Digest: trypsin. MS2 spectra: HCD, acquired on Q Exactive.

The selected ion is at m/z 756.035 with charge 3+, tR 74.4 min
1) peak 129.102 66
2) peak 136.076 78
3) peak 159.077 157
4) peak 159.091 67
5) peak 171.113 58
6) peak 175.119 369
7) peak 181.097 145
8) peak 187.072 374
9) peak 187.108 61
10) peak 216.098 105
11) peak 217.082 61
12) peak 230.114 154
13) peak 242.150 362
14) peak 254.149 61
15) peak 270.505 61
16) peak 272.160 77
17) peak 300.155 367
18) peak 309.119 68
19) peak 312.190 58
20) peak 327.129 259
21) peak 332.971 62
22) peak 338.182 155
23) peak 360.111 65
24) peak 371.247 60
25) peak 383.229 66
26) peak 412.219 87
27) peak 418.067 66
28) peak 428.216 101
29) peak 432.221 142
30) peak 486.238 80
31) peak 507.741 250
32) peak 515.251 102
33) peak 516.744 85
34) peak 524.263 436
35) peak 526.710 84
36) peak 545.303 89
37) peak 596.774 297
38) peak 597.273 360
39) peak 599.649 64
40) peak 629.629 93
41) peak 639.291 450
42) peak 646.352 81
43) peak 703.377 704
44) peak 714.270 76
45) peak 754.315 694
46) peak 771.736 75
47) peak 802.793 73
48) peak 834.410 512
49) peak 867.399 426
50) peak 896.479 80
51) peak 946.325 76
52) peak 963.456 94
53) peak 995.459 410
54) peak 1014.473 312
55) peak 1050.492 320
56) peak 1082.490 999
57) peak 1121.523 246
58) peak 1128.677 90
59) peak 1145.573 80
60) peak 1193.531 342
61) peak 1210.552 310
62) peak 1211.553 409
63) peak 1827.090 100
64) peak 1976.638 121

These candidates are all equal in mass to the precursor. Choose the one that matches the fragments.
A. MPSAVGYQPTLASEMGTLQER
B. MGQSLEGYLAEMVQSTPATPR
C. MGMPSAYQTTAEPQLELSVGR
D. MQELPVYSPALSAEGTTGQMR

A
Series b and y, matched ions: 11 for A, 2 for B, 1 for C and 2 for D.

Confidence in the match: 0.99
Peak labels: 136.076 (imm. Y), 175.119 (y1+), 254.149 (int. LAS-H2O), 272.160 (int. LAS), 312.190 (int. PTL), 383.229 (int. PTLA), 412.219 (int. PSAVG), 432.221 (y3+), 486.238 (b5+), 516.744 (y9-H2O++), 545.303 (y4+), 646.352 (y5+), 703.377 (y6+), 834.410 (y7+), 963.456 (y8+), 1014.473 (b10-H2O+), 1050.492 (y9+), 1121.523 (y10+), 1145.573 (b11+)